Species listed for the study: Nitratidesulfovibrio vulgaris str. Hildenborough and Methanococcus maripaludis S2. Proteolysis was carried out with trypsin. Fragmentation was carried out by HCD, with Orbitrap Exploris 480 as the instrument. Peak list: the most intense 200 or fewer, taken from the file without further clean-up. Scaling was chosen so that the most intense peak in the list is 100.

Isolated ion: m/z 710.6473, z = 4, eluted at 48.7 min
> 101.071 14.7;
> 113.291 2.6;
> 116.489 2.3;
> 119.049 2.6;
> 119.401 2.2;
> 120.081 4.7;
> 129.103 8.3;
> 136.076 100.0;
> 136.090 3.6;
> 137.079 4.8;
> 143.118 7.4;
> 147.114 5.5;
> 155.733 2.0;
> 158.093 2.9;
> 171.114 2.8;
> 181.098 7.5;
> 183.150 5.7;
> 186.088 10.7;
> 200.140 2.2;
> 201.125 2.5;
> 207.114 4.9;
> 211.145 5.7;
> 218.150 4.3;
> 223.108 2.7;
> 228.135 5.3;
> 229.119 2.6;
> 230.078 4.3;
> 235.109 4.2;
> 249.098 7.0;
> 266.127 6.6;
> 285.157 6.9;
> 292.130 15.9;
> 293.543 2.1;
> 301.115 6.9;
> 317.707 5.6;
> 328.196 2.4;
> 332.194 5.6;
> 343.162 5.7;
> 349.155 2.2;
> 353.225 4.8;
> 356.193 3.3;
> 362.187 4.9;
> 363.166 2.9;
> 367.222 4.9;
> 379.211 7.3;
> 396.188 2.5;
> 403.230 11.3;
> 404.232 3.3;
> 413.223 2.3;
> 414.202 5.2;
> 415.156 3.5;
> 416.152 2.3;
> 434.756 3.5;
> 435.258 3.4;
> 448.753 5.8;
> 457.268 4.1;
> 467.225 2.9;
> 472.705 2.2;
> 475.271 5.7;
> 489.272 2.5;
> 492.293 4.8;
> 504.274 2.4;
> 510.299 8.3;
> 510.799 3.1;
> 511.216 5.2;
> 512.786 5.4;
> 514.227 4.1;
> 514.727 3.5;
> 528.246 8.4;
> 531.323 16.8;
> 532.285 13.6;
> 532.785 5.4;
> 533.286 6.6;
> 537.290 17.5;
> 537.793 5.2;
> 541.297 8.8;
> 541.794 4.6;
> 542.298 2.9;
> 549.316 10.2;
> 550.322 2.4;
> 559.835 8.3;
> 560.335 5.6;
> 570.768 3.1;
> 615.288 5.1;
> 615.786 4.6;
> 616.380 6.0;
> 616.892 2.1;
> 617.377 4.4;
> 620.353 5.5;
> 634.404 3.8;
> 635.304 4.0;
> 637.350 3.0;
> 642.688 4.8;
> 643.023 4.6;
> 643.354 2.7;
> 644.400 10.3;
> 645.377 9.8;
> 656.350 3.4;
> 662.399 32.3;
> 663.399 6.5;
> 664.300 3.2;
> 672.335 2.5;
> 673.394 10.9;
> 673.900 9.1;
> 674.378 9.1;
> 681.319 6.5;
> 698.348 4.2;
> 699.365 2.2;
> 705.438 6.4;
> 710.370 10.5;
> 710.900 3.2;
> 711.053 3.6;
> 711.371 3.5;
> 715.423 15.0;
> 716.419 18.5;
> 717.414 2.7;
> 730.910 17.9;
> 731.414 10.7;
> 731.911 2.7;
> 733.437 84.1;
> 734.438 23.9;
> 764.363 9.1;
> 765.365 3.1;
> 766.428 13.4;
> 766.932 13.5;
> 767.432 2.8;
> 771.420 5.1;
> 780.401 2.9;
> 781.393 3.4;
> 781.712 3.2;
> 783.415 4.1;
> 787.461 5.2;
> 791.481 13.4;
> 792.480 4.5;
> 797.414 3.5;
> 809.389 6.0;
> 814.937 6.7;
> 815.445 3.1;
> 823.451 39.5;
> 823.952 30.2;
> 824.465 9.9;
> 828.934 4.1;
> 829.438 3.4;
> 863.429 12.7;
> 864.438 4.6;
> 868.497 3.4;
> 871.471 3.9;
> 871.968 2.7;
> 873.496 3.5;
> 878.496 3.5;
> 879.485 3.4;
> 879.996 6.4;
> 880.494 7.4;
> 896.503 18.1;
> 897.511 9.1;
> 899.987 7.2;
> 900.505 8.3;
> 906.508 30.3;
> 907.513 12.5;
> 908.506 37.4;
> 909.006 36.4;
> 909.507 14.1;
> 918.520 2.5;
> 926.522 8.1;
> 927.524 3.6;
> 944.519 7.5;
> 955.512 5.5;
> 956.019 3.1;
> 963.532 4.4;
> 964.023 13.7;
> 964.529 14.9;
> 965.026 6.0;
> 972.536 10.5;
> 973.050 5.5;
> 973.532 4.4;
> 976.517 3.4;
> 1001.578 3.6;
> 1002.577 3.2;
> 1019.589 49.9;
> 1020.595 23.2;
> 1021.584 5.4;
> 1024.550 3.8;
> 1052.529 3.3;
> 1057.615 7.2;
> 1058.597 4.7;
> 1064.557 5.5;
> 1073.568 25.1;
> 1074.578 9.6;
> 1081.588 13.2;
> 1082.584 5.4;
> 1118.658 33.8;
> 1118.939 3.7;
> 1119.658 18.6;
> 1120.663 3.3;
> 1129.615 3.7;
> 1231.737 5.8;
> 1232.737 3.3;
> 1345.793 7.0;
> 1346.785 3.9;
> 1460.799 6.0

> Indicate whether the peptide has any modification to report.
None to report.

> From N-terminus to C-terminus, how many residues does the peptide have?
26 residues in total.

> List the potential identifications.
1. QHLLGLAYQGLNADNLVIDFIKANAK, 99%

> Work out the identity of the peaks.
136.076  imm. Y
733.437  b7
1019.589  y9
823.451  y15++
908.506  y17++
909.006  y17++ isotope
1118.658  y10
662.399  b6
906.508  y8
823.952  y15++ isotope
734.438  b7 isotope
1020.595  y9 isotope
1119.658  y10 isotope
716.419  b7-NH3
896.503  b8
730.910  y13++
531.323  y5
292.130  int. YQ
715.423  b7-H2O
964.529  y18-NH3++ isotope
101.071  a1
909.507  y17++ 2nd isotope
964.023  y18-NH3++
532.285  b5-NH3
766.932  y14++ isotope
766.428  y14++
791.481  y7
1081.588  b10
907.513  y8 isotope
403.230  y4
673.394  y12++
186.088  int. QG
731.414  y13++ isotope
972.536  y18++
549.316  b5
645.377  b6-NH3
897.511  b8 isotope
673.900  y12++ isotope
541.297  b10++
129.103  y1-H2O
510.299  y9++
559.835  y10++
880.494  y16++ isotope
143.118  int. LG-CO
379.211  b3
899.987  y17-NH3++
1345.793  y12
249.098  b2-NH3
285.157  int. GLN
301.115  int. NAD
814.937  y15-NH3++
266.127  b2
533.286  b5-NH3 isotope
663.399  b6 isotope
879.996  y16++
705.438  a7
965.026  y18-NH3++ 2nd isotope
616.380  y11++
1460.799  y13
1231.737  y11
448.753  b8++
343.162  int. DNL
475.271  b4-NH3
332.194  y3
560.335  y10++ isotope
147.114  y1
1064.557  b10-NH3
512.786  b9++
1082.584  b10 isotope
228.135  int. LN
414.202  int. LNAD
207.114  int. AY-CO
367.222  b7++
362.187  b3-NH3
492.293  b4
137.079  imm. Y isotope
120.081  imm. F
541.794  b10++ isotope
792.480  y7 isotope
963.532  y18-H2O++
218.150  y2
230.078  int. DN
235.109  int. AY
783.415  y22+++
871.471  y16-NH3++
1346.785  y12 isotope
634.404  a6
1024.550  b9
1001.578  y9-H2O
415.156  int. NADN
878.496  b8-H2O
879.485  b8-NH3
1232.737  y11 isotope
356.193  int. GLNA
404.232  y4 isotope
1120.663  y10 2nd isotope
1002.577  y9-H2O isotope
510.799  y9++ isotope
815.445  y15-NH3++ isotope
363.166  int. AYQ
158.093  int. QG-CO
542.298  b10++ 2nd isotope
767.432  y14++ 2nd isotope
171.114  int. LG
871.968  y16-NH3++ isotope
731.911  y13++ 2nd isotope
229.119  int. ID
489.272  int. IDFI
201.125  y2-NH3
504.274  b9-NH3++
550.322  b5 isotope
200.140  y2-H2O

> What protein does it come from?
Methyl-coenzyme M reductase subunit beta (mcrB, Q6LWZ9, Methanococcus maripaludis), residues 236 to 261.